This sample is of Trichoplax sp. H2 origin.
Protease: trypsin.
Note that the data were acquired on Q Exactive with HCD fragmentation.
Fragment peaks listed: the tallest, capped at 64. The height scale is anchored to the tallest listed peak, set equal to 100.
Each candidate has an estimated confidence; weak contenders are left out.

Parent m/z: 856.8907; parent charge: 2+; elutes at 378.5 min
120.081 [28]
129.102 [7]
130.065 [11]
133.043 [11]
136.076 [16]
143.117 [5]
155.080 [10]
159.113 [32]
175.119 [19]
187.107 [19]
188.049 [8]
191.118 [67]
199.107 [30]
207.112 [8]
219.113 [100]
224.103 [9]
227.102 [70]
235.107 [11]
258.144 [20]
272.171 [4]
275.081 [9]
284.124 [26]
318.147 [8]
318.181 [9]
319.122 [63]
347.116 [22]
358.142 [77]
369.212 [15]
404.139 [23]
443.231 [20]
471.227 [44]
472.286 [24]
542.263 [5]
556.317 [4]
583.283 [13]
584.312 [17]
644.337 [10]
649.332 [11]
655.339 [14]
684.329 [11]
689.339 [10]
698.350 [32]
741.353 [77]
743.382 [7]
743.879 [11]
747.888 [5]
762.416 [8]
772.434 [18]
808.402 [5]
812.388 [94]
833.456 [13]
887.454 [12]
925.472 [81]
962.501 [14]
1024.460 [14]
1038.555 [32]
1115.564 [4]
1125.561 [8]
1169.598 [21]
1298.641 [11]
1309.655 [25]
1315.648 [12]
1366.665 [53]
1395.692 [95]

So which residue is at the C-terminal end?
Arginine, symbol R.

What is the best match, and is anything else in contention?
- C[+57.0215]WGPSYEAIEMTLR, probability 99%

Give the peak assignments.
[(319.122, "a2"), (1366.665, "y12"), (1309.655, "y11"), (404.139, "b3"), (347.116, "b2"), (175.119, "y1"), (136.076, "imm(Y)"), (962.501, "y8"), (833.456, "y7"), (133.043, "a1"), (649.332, "y5"), (762.416, "y6"), (1125.561, "y9")]
Probable second peptide in the scan: AFVPEMIIAGTSAYSR (2+), giving b2 219.113, b3 318.181, y5 583.283, y6 684.329, y7 741.353, y8 812.388, y9 925.472, y10 1038.555, y11 1169.598, y12 1298.641, y13 1395.692